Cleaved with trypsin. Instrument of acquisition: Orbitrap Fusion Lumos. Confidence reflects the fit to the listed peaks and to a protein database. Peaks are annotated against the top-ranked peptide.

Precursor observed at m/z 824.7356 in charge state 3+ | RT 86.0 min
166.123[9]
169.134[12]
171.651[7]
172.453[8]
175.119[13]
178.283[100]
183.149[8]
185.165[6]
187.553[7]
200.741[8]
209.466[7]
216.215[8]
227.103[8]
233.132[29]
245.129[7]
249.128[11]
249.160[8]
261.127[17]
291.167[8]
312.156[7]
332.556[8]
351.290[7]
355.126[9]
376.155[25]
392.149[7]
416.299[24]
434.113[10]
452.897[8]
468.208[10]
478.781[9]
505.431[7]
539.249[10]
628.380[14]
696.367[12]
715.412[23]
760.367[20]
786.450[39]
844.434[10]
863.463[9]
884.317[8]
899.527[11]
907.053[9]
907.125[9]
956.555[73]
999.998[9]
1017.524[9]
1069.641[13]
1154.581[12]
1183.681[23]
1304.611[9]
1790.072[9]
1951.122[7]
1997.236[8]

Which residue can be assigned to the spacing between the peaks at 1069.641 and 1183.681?
For a gap of 114.040, the match is asparagine (N), with residue mass 114.043.

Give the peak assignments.
956.555 [y9+], 786.450 [y7+], 233.132 [a2+], 376.155 [b3+], 416.299 [y3+], 1183.681 [y11+], 715.412 [y6+], 261.127 [b2+], 628.380 [y5+], 1069.641 [y10+], 175.119 [y1+], 1154.581 [y20-NH3++], 899.527 [y8+], 478.781 [y9++], 312.156 [b3-CH4SO+]

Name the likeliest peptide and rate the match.
1) M(+15.99)LDVNNFEYM(+15.99)NIGLASPDKIR: 99%

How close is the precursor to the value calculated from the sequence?
The m/z calculates to 824.7348, so the error is +1.0 ppm.

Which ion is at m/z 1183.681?
You are looking at y11+ at m/z 1183.681, which corresponds to the last 11 residues (NIGLASPDKIR), charge 1+.